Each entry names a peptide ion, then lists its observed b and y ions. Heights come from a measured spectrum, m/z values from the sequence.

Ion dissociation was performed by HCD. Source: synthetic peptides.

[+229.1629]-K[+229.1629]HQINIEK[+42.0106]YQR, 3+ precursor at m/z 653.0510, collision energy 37
175.119 | 74 "y1"
294.218 | 17 "b1(2+)"
303.178 | 5 "y2"
362.747 | 52 "b2(2+)"
426.776 | 100 "b3(2+)"
466.241 | 11 "y3"
483.318 | 34 "b4(2+)"
540.340 | 74 "b5(2+)"
587.428 | 18 "b1"
596.882 | 23 "b6(2+)"
636.346 | 28 "y4"
661.403 | 34 "b7(2+)"
685.862 | 4 "y10(2+)"
724.487 | 10 "b2"
746.456 | 27 "b8(2+)"
765.389 | 26 "y5"
827.988 | 6 "b9(2+)"
878.473 | 19 "y6"
892.017 | 15 "b10(2+)"
992.516 | 36 "y7"
1105.600 | 26 "y8"
1233.659 | 12 "y9"
1370.718 | 11 "y10"

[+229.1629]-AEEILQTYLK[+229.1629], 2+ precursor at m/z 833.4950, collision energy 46
301.207 | 23 "b1"
376.276 | 26 "y1"
430.250 | 44 "b2"
489.360 | 14 "y2"
559.292 | 100 "b3"
652.423 | 7 "y3"
672.377 | 44 "b4"
753.471 | 7 "y4"
785.461 | 21 "b5"
881.529 | 3 "y5"
913.519 | 10 "b6"
994.613 | 2 "y6"
1014.567 | 2 "b7"

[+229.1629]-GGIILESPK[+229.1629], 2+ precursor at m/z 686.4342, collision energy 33
287.192 | 15 "b1"
344.213 | 22 "b2"
376.276 | 22 "y1"
457.297 | 74 "b3"
473.328 | 100 "y2"
560.361 | 67 "y3"
570.381 | 59 "b4"
683.465 | 34 "b5"
689.403 | 30 "y4"
802.487 | 29 "y5"
812.508 | 39 "b6"
899.540 | 23 "b7"
915.571 | 17 "y6"
1028.655 | 2 "y7"
1085.677 | 3 "y8"

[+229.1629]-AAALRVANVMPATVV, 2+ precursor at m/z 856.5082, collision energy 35
118.086 | 1 "y1"
217.155 | 9 "y2"
301.207 | 25 "b1"
318.202 | 4 "y3"
372.244 | 7 "b2"
389.239 | 1 "y4"
441.790 | 2 "b7(2+)"
486.292 | 17 "y5"
498.811 | 22 "b8(2+)"
548.345 | 41 "b9(2+)"
556.366 | 5 "b4"
613.866 | 100 "b10(2+)"
617.333 | 3 "y6"
662.392 | 31 "b11(2+)"
697.911 | 63 "b12(2+)"
712.467 | 3 "b5"
748.434 | 69 "b13(2+)"
797.969 | 18 "b14(2+)"
882.572 | 2 "b7"
996.615 | 7 "b8"
1095.684 | 13 "b9"
1156.651 | 2 "y11"
1226.724 | 37 "b10"
1269.735 | 2 "y12"
1340.772 | 2 "y13"
1394.814 | 5 "b12"
1411.809 | 9 "y14"
1495.862 | 3 "b13"

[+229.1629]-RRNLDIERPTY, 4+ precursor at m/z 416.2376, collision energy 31
182.081 | 10 "y1"
219.477 | 4 "b3(3+)"
257.171 | 1 "b4(3+)"
271.690 | 1 "b2(2+)"
283.129 | 2 "y2"
295.514 | 100 "b5(3+)"
328.711 | 1 "b3(2+)"
333.208 | 1 "b6(3+)"
376.223 | 5 "b7(3+)"
380.182 | 4 "y3"
385.253 | 2 "b4(2+)"
428.256 | 7 "b8(3+)"
442.767 | 13 "b5(2+)"
460.607 | 2 "b9(3+)"
494.290 | 5 "b10(3+)"
499.309 | 2 "b6(2+)"
536.283 | 6 "y4"
563.830 | 7 "b7(2+)"
665.325 | 11 "y5"
778.409 | 25 "y6"
893.436 | 2 "y7"

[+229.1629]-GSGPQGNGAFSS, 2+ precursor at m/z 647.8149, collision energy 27
193.082 | 27 "y2"
340.150 | 22 "y3"
374.224 | 5 "b2"
431.245 | 12 "b3"
656.357 | 46 "b5"
713.378 | 15 "b6"
827.421 | 27 "b7"
884.442 | 20 "b8"
955.479 | 100 "b9"
1102.548 | 20 "b10"